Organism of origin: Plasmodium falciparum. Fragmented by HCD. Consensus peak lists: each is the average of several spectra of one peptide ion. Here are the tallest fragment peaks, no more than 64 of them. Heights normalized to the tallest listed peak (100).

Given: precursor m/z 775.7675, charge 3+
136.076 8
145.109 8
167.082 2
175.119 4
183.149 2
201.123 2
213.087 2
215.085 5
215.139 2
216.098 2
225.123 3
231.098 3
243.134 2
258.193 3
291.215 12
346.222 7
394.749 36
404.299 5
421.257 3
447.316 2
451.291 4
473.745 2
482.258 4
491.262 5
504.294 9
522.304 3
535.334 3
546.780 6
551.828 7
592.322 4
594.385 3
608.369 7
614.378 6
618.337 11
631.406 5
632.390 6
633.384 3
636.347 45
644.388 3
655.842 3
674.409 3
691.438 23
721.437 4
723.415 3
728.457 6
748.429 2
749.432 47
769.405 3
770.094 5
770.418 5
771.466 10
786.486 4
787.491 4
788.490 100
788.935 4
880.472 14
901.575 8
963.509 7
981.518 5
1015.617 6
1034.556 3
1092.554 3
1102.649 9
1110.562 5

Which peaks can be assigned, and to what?
136.08 (Imm-Y); 145.11 (tag ion); 175.12 (y1); 201.12 (int. IS); 213.09 (int. TE-18); 215.14 (int. EI-28); 216.10 (int. TN); 225.12 (int. EI-18); 231.10 (int. TE); 243.13 (int. EI); 258.19 (b1); 346.22 (y4(2+)); 394.75 (y5(2+)); 421.26 (b2); 447.32 (y2); 451.29 (y6(2+)); 504.29 (b3-18); 522.30 (b3); 551.83 (y8(2+)); 594.39 (y3); 608.37 (y9(2+)); 614.38 (int. PPFK(+144.10)); 618.34 (b4-18); 636.35 (b4); 674.41 (y4-17); 691.44 (y4); 721.44 (a5); 723.42 (y11(2+)); 749.43 (b5); 770.09 (precursor-17(3+)); 770.42 (precursor-17(3+) M+1); 771.47 (y5-17); 788.49 (y5); 788.94 (y12(2+)); 880.47 (b6); 901.58 (y6); 963.51 (b7-18); 981.52 (b7); 1015.62 (y7); 1034.56 (y16(2+)); 1092.55 (b8-18); 1102.65 (y8); 1110.56 (b8)

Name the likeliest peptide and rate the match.
(+144.10)-IYTNIMTEISNLPPFK(+144.10)R - 0.99